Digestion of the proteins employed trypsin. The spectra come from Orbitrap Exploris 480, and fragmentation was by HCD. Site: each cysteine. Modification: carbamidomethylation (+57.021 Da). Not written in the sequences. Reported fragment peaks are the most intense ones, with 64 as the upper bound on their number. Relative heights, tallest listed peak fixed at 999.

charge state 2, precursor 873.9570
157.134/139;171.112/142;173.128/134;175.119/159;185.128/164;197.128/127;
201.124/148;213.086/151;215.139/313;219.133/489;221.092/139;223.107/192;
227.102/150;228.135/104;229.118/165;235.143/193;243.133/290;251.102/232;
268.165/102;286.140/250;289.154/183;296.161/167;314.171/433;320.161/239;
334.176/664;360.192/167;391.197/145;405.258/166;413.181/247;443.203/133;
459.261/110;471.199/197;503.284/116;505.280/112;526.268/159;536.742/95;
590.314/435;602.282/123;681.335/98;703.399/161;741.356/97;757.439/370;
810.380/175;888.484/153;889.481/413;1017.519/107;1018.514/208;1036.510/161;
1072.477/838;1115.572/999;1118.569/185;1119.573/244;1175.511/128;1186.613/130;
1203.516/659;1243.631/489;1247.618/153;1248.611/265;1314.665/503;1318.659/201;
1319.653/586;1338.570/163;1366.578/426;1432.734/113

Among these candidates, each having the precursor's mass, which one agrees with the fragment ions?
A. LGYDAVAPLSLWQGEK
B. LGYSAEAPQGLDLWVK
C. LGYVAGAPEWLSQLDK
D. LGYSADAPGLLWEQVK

LGYVAGAPEWLSQLDK, option C. Count of matched b and y ions: 2 for A, 2 for B, 11 for C and 3 for D.

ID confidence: 0.99
Fragment ions: {"b2": 171.112, "internal VAG": 228.135, "internal GYV": 320.161, "b3": 334.176, "internal GYVA": 391.197, "internal PEW": 413.181, "y4": 503.284, "internal PEWL": 526.268, "y5": 590.314, "y6": 703.399, "internal PEWLSQ": 741.356, "y7": 889.481, "y8": 1018.514, "y9": 1115.572, "y10": 1186.613, "y11": 1243.631, "y12": 1314.665}
Probable co-eluting peptide: MTTHPIEFDMYYSL/2 at m/z 874.39, with y2 219.133, b4 471.199, b6 681.335, b7 810.380, b9 1072.477, b10 1203.516, b11 1366.578